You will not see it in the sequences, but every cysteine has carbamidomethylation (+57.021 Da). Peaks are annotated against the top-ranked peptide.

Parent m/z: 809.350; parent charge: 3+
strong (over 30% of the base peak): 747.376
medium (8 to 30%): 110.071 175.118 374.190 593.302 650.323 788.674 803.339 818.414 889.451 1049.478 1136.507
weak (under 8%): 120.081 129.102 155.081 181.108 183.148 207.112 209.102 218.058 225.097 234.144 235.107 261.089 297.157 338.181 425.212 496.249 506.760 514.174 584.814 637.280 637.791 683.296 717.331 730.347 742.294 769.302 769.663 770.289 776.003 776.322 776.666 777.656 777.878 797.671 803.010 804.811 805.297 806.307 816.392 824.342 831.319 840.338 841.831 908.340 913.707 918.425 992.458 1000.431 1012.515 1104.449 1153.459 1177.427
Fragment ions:
y1: 175.12
y2: 338.18
y3: 425.21
y4: 496.25
y5: 593.30
y5 2+: 297.16
y6: 650.32
y7: 747.38
y7 2+: 374.19
y8: 818.41
y9: 889.45
y10: 1049.48
b13 2+: 769.30
b15 2+: 840.34
y7-NH3: 730.35
PG internal: 155.08
AH-CO internal: 181.11
AH internal: 209.10
GC internal: 218.06
SH internal: 225.10
imm. H: 110.07
Best match: [Carbamyl]-CNLSHCPIAHSGCAAPGPASYR, probability 90%
Elemental formula: C99H152N34O32S3; Theoretical neutral mass: 2425.0474 Da; Matched intensity: 62%; Bond coverage: 10 of 21; Taxon: Homo sapiens; Order taken from the database: C1-G12

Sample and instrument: Taxonomy: Homo sapiens. Fragmentation method: HCD.